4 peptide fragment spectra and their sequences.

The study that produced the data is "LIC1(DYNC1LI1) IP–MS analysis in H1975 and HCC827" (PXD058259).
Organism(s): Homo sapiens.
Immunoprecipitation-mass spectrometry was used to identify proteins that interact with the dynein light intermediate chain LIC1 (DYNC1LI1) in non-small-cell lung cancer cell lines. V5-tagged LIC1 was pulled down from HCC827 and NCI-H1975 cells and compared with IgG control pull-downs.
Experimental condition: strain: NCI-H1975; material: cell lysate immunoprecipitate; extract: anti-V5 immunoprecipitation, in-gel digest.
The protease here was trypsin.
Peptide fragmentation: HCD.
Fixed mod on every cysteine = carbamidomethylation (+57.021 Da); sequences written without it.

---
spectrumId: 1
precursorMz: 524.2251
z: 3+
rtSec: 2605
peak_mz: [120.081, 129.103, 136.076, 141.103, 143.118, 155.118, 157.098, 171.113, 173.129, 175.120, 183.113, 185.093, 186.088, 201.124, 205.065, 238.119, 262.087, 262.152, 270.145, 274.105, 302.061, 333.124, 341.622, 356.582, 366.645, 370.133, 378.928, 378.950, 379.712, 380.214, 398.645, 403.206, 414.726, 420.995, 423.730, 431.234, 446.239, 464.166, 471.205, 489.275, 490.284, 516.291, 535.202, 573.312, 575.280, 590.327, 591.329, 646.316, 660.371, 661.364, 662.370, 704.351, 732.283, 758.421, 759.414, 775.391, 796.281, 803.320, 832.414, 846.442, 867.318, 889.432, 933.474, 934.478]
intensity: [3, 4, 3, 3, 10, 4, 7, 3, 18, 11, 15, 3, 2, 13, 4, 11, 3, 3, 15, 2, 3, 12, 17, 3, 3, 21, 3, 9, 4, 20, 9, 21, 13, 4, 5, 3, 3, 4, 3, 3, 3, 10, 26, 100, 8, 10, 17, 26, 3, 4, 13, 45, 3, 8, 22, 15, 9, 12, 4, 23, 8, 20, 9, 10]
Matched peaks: y1+ +R = 175.120 | y3+ +NN = 403.206 | y4+ +I = 516.291 | y5+ +G = 573.312 | y6+ +M = 704.351 | y7+ +A = 775.391 | y8+ +G = 832.414 | y9+ +G = 889.432 | b2+ +M[Oxidation]G = 205.065 | b3+ +Q = 333.124 | b4+ +M = 464.166 | b5+ +A = 535.202 | b8+ +M[Oxidation]GG = 796.281 | b9+ +A = 867.318 | b5-CH4SO+ = 471.205 | b8-CH4SO+ = 732.283 | b9-CH4SO+ = 803.320 | internal GI-CO = 143.118 | internal GI = 171.113 | internal GQ = 186.088 | internal M[Oxidation]GG = 262.087
Matches:
  M[Oxidation]GQMAM[Oxidation]GGAMGINNR (prob. 98%)
Elemental formula: C59H103N21O21S4 | Share of listed intensity explained: 46% | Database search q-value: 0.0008 | Measured neutral mass: 1569.653 Da

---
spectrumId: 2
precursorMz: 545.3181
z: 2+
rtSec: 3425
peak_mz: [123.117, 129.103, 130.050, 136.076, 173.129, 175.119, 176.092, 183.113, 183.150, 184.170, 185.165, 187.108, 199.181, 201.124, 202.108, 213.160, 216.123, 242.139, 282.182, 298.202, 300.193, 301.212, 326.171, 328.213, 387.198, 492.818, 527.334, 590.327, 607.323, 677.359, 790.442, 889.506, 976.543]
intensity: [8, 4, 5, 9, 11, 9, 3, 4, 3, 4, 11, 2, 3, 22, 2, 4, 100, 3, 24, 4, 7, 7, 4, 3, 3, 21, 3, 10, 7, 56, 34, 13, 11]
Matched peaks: y1+ +R = 175.119 | y5+ = 590.327 | y6+ +S = 677.359 | y7+ +I = 790.442 | y8+ +V = 889.506 | y9+ +S = 976.543 | b2+ +LS = 201.124 | b3+ +V = 300.193 | b2-H2O+ = 183.113 | b3-H2O+ = 282.182 | a2+ = 173.129 | internal VI-CO = 185.165 | internal SV = 187.108 | internal VI = 213.160
Matches:
  LSVISSNTLR (prob. 99%)
Elemental formula: C46H84N14O16 | Share of listed intensity explained: 53% | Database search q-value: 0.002 | Measured neutral mass: 1088.622 Da

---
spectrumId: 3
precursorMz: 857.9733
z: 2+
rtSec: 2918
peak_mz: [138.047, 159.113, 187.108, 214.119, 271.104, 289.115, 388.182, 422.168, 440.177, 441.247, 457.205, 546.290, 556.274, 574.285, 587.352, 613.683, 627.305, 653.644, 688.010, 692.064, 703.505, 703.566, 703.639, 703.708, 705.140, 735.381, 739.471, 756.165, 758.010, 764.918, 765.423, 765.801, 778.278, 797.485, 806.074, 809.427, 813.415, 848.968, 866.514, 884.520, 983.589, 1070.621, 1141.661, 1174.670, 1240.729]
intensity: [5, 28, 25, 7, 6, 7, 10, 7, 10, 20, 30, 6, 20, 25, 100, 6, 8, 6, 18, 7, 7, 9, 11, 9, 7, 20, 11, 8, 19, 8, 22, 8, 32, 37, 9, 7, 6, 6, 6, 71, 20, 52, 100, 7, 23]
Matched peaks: y6+ = 587.352 | y8+ +PI = 797.485 | y9+ +S = 884.520 | y10+ +V = 983.589 | y11+ +S = 1070.621 | y12+ +A = 1141.661 | y13+ +V = 1240.729 | y16++ +SSN = 764.918 | b2+ +SV = 187.108 | b6+ = 574.285 | y9-H2O+ = 866.514 | b5-H2O+ = 457.205 | b6-H2O+ = 556.274 | b7-H2O+ = 627.305 | b9-H2O+ = 813.415 | a2+ = 159.113 | a6+ = 546.290 | precursor-H2O++ = 848.968 | internal NV = 214.119 | internal SSN-H2O = 271.104 | internal SSN = 289.115 | internal VSSN = 388.182 | internal PAGSK = 441.247
Matches:
  SVSSNVASVSPIPAGSKK (prob. 90%)
Elemental formula: C73H127N21O26 | Share of listed intensity explained: 72% | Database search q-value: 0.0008 | Measured neutral mass: 1713.932 Da

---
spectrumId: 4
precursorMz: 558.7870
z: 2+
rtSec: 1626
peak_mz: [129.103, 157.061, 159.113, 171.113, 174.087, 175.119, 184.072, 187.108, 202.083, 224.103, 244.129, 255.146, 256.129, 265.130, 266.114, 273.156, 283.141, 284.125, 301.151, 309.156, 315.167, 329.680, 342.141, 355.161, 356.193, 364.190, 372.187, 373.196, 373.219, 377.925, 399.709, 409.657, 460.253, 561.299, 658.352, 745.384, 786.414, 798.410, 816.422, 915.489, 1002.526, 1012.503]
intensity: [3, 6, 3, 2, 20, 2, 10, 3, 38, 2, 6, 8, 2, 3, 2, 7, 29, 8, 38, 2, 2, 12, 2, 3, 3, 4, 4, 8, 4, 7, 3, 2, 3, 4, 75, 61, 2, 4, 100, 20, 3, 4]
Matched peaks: y1+ +R = 175.119 | y3+ +PT = 373.219 | y4+ +S = 460.253 | y5+ +T = 561.299 | y6+ +P = 658.352 | y6++ = 329.680 | y7+ +S = 745.384 | y7++ = 373.196 | y8+ +A = 816.422 | y9+ +V = 915.489 | y10+ +S = 1002.526 | b2+ +NS = 202.083 | b3+ +V = 301.151 | b4+ +A = 372.187 | y3-NH3+ = 356.193 | y7-H2O++ = 364.190 | y8-H2O+ = 798.410 | y8-H2O++ = 399.709 | b2-H2O+ = 184.072 | b3-H2O+ = 283.141 | b3-NH3+ = 284.125 | b4-NH3+ = 355.161 | a2+ = 174.087 | a3+ = 273.156 | internal SV-CO = 159.113 | internal VA = 171.113 | internal SV = 187.108 | internal ASP = 256.129
Matches:
  NSVASPTSPTR (prob. 99%)
Elemental formula: C45H77N15O18 | Share of listed intensity explained: 90% | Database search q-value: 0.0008 | Measured neutral mass: 1115.559 Da